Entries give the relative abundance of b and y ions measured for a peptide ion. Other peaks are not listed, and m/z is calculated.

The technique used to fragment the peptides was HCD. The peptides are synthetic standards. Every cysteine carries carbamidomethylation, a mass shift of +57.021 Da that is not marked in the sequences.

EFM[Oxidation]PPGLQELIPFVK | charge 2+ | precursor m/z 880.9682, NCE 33
mz:147.113, h:0.361, label:y1
mz:246.181, h:0.209, label:y2
mz:277.118, h:0.140, label:b2
mz:393.250, h:0.075, label:y3
mz:424.154, h:0.188, label:b3
mz:490.302, h:1.000, label:y4
mz:603.386, h:0.072, label:y5
mz:620.869, h:0.118, label:y11++
mz:669.395, h:0.771, label:y12++
mz:1240.730, h:0.183, label:y11
mz:1337.783, h:0.624, label:y12

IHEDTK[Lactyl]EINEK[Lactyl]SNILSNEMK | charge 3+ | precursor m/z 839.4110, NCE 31
mz:147.113, h:0.438, label:y1
mz:251.150, h:0.369, label:b2
mz:278.153, h:0.226, label:y2
mz:380.193, h:0.052, label:b3
mz:398.695, h:0.054, label:b6++
mz:407.196, h:0.062, label:y3
mz:417.723, h:0.060, label:y7++
mz:463.217, h:0.120, label:b7++
mz:495.220, h:0.105, label:b4
mz:521.239, h:0.307, label:y4
mz:576.780, h:0.044, label:b9++
mz:608.271, h:1.000, label:y5
mz:618.319, h:0.045, label:y10++
mz:641.302, h:0.340, label:b10++
mz:721.355, h:0.665, label:y6
mz:741.360, h:0.179, label:b11++
mz:784.876, h:0.130, label:b12++
mz:796.384, h:0.182, label:b6
mz:796.403, h:0.014, label:y13++
mz:834.439, h:0.340, label:y7
mz:841.897, h:0.082, label:b13++
mz:898.439, h:0.039, label:b14++
mz:925.426, h:0.758, label:b7
mz:948.482, h:0.223, label:y8
mz:954.981, h:0.028, label:b15++
mz:1011.507, h:0.035, label:y16++
mz:1035.514, h:0.881, label:y9
mz:1038.510, h:0.686, label:b8
mz:1152.553, h:0.190, label:b9
mz:1202.071, h:0.078, label:y19++
mz:1235.630, h:0.240, label:y10
mz:1281.596, h:0.287, label:b10
mz:1364.673, h:0.049, label:y11
mz:1478.716, h:0.034, label:y12
mz:1481.712, h:0.035, label:b11

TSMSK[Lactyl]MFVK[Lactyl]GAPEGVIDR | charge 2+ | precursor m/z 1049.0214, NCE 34
mz:175.119, h:0.409, label:y1
mz:189.087, h:0.037, label:b2
mz:290.146, h:0.062, label:y2
mz:403.230, h:0.117, label:y3
mz:407.159, h:0.039, label:b4
mz:559.320, h:0.209, label:y5
mz:607.276, h:0.046, label:b5
mz:738.316, h:0.037, label:b6
mz:785.415, h:0.608, label:y7
mz:856.452, h:0.211, label:y8
mz:913.474, h:1.000, label:y9
mz:1113.590, h:0.843, label:y10
mz:1212.658, h:0.452, label:y11
mz:1359.727, h:0.689, label:y12
mz:1490.767, h:0.390, label:y13
mz:1690.883, h:0.065, label:y14

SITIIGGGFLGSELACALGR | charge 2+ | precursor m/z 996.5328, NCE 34
mz:175.119, h:0.100, label:y1
mz:201.123, h:0.198, label:b2
mz:232.140, h:0.086, label:y2
mz:302.171, h:0.382, label:b3
mz:345.224, h:0.041, label:y3
mz:415.255, h:0.110, label:b4
mz:416.262, h:0.085, label:y4
mz:528.339, h:0.018, label:b5
mz:576.292, h:0.084, label:y5
mz:585.361, h:0.011, label:b6
mz:642.382, h:0.057, label:b7
mz:647.329, h:0.084, label:y6
mz:647.335, h:0.084, label:y12++
mz:760.413, h:0.101, label:y7
mz:889.456, h:0.060, label:y8
mz:976.488, h:0.105, label:y9
mz:1033.510, h:0.475, label:y10
mz:1146.594, h:0.275, label:y11
mz:1293.662, h:0.112, label:y12
mz:1350.683, h:0.160, label:y13
mz:1407.705, h:0.269, label:y14
mz:1464.726, h:1.000, label:y15
mz:1577.810, h:0.323, label:y16
mz:1690.895, h:0.035, label:y17
mz:1791.942, h:0.024, label:y18

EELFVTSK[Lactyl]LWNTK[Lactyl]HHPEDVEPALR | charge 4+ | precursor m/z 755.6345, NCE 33
mz:175.119, h:0.168, label:y1
mz:259.092, h:0.522, label:b2
mz:288.203, h:0.014, label:y2
mz:372.177, h:0.139, label:b3
mz:456.293, h:0.361, label:y4
mz:513.267, h:0.120, label:y9++
mz:519.245, h:0.030, label:b4
mz:574.298, h:0.012, label:b13+++
mz:581.796, h:0.079, label:y10++
mz:585.336, h:0.050, label:y5
mz:634.315, h:0.031, label:y15+++
mz:650.326, h:0.095, label:y11++
mz:672.010, h:0.057, label:y16+++
mz:684.404, h:0.182, label:y6
mz:738.715, h:0.131, label:y17+++
mz:750.384, h:0.127, label:y12++
mz:767.726, h:0.237, label:y18+++
mz:799.431, h:0.102, label:y7
mz:800.908, h:0.216, label:y13++
mz:801.408, h:0.729, label:y19+++
mz:834.431, h:0.300, label:y20+++
mz:857.929, h:0.460, label:y14++
mz:883.454, h:0.121, label:y21+++
mz:921.148, h:0.027, label:y22+++
mz:928.473, h:0.035, label:y8
mz:929.473, h:0.029, label:b14++
mz:950.969, h:1.000, label:y15++
mz:1007.511, h:0.597, label:y16++
mz:1025.526, h:0.882, label:y9
mz:1107.569, h:0.190, label:y17++
mz:1151.085, h:0.260, label:y18++
mz:1162.585, h:0.286, label:y10
mz:1201.609, h:0.232, label:y19++
mz:1251.143, h:0.067, label:y20++
mz:1299.644, h:0.124, label:y11
mz:1499.760, h:0.016, label:y12

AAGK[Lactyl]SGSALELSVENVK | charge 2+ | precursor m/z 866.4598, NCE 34
mz:143.081, h:0.285, label:b2
mz:147.113, h:0.241, label:y1
mz:200.103, h:0.146, label:b3
mz:246.181, h:0.118, label:y2
mz:360.224, h:0.219, label:y3
mz:400.219, h:0.259, label:b4
mz:487.251, h:0.119, label:b5
mz:489.267, h:0.380, label:y4
mz:588.335, h:0.266, label:y5
mz:675.367, h:0.476, label:y6
mz:788.451, h:0.439, label:y7
mz:917.494, h:0.458, label:y8
mz:1030.578, h:0.485, label:y9
mz:1101.615, h:0.302, label:y10
mz:1188.647, h:0.221, label:y11
mz:1245.668, h:0.589, label:y12
mz:1332.701, h:1.000, label:y13

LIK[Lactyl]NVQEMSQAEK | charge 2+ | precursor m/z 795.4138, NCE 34
mz:147.113, h:1.000, label:y1
mz:227.175, h:0.189, label:b2
mz:276.155, h:0.149, label:y2
mz:347.193, h:0.166, label:y3
mz:427.292, h:0.256, label:b3
mz:475.251, h:0.242, label:y4
mz:541.334, h:0.206, label:b4
mz:562.283, h:0.346, label:y5
mz:622.321, h:0.128, label:b10++
mz:693.324, h:0.234, label:y6
mz:822.366, h:0.537, label:y7
mz:950.425, h:0.728, label:y8
mz:1049.493, h:0.510, label:y9
mz:1163.536, h:0.885, label:y10
mz:1363.652, h:0.611, label:y11

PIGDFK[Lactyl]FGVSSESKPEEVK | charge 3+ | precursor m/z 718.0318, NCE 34
mz:147.113, h:0.450, label:y1
mz:211.144, h:0.341, label:b2
mz:246.181, h:0.335, label:y2
mz:365.692, h:0.104, label:b6++
mz:383.193, h:0.290, label:b4
mz:467.737, h:0.116, label:b8++
mz:530.261, h:0.131, label:b5
mz:601.319, h:1.000, label:y5
mz:730.377, h:0.220, label:b6
mz:816.446, h:0.240, label:y7
mz:934.467, h:0.136, label:b8
mz:945.489, h:0.096, label:y8
mz:971.476, h:0.194, label:y17++
mz:1028.018, h:0.116, label:y18++
mz:1032.521, h:0.261, label:y9
mz:1033.535, h:0.260, label:b9
mz:1119.553, h:0.889, label:y10
mz:1120.567, h:0.320, label:b10
mz:1275.643, h:0.432, label:y12
mz:1422.711, h:0.372, label:y13

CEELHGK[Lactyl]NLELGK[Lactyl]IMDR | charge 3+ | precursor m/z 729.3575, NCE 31
mz:175.119, h:0.492, label:y1
mz:290.146, h:0.149, label:y2
mz:367.697, h:0.024, label:y5++
mz:396.208, h:0.069, label:y6++
mz:421.186, h:0.336, label:y3
mz:452.750, h:0.046, label:y7++
mz:532.207, h:0.016, label:b4
mz:534.270, h:0.514, label:y4
mz:641.790, h:0.036, label:b10++
mz:726.288, h:0.121, label:b6
mz:726.843, h:0.051, label:b12++
mz:734.387, h:0.221, label:y5
mz:759.403, h:0.005, label:y12++
mz:791.408, h:1.000, label:y6
mz:904.492, h:0.432, label:y7
mz:948.996, h:0.083, label:y15++
mz:1013.517, h:0.061, label:y16++
mz:1033.535, h:0.073, label:y8

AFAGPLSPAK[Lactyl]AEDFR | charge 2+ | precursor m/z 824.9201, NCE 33
mz:175.119, h:0.148, label:y1
mz:219.113, h:0.182, label:b2
mz:290.150, h:0.034, label:b3
mz:322.187, h:0.407, label:y2
mz:347.171, h:0.021, label:b4
mz:437.214, h:0.037, label:y3
mz:503.254, h:0.087, label:y8++
mz:546.770, h:0.039, label:y9++
mz:557.308, h:0.023, label:b6
mz:566.257, h:0.023, label:y4
mz:637.294, h:0.090, label:y5
mz:651.838, h:0.043, label:y11++
mz:680.349, h:0.022, label:y12++
mz:837.410, h:0.069, label:y6
mz:908.447, h:0.062, label:y7
mz:1005.500, h:1.000, label:y8
mz:1092.532, h:0.497, label:y9
mz:1205.616, h:0.081, label:y10
mz:1302.669, h:0.177, label:y11
mz:1359.690, h:0.147, label:y12
mz:1430.727, h:0.064, label:y13